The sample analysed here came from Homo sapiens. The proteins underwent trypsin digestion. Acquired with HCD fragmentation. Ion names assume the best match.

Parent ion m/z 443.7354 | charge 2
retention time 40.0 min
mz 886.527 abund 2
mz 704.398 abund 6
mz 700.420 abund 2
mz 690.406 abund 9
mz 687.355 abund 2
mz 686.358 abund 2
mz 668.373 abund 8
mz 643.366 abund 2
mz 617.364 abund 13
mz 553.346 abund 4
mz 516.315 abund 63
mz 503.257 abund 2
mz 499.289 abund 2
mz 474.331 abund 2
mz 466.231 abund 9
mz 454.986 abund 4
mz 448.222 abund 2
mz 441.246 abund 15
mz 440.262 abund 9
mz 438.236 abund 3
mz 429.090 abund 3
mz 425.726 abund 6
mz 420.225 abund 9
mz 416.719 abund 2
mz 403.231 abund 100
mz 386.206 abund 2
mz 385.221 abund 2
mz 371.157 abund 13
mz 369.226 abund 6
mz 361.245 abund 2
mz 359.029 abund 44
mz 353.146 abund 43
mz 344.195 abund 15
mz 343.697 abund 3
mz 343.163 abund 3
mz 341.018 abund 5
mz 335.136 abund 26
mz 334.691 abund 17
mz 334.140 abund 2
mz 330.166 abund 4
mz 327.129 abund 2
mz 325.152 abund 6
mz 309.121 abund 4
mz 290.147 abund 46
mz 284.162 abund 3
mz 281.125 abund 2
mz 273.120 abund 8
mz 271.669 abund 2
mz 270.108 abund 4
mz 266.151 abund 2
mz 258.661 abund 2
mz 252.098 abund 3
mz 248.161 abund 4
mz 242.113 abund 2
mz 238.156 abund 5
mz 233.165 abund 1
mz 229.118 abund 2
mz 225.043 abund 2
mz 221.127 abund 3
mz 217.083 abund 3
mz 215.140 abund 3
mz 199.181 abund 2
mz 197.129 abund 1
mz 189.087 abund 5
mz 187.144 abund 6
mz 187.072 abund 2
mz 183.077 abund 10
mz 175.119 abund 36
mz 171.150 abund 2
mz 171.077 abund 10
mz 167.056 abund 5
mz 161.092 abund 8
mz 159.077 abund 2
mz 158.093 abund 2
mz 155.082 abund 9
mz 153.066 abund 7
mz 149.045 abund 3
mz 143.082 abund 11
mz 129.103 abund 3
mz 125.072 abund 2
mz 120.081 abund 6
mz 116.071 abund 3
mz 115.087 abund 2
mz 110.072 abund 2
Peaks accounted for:
y1 175.119
y2 290.147
y3 403.231
y4 516.315
y4^2+ 258.661
y5 617.364
y6 704.398
b2 183.077
b3 270.108
b4 371.157
y1-17 158.093
y2-17 273.120
y3-18 385.221
y3-17 386.206
y4-17 499.289
y6-18^2+ 343.697
b3-18 252.098
b4-18 353.146
b5-18 466.231
a2 155.082
a3 242.113
a4 343.163
int(AS) 159.077
int(ST-28) 161.092
int(ST-18) 171.077
int(TL-28) 187.144
int(ST) 189.087
int(TL-18) 197.129
int(TL) 215.140
int(ID) 229.118
Suggested sequence: (pyro)-QASTLIDR - 0.99
Modified residues: cyclisation to pyroglutamate on the N-terminus | Share of listed intensity explained: 58% | From protein: Band 4.1-like protein 2 (EPB41L2, O43491) | Position in protein: 527-534 | Neutral mass: 885.456 Da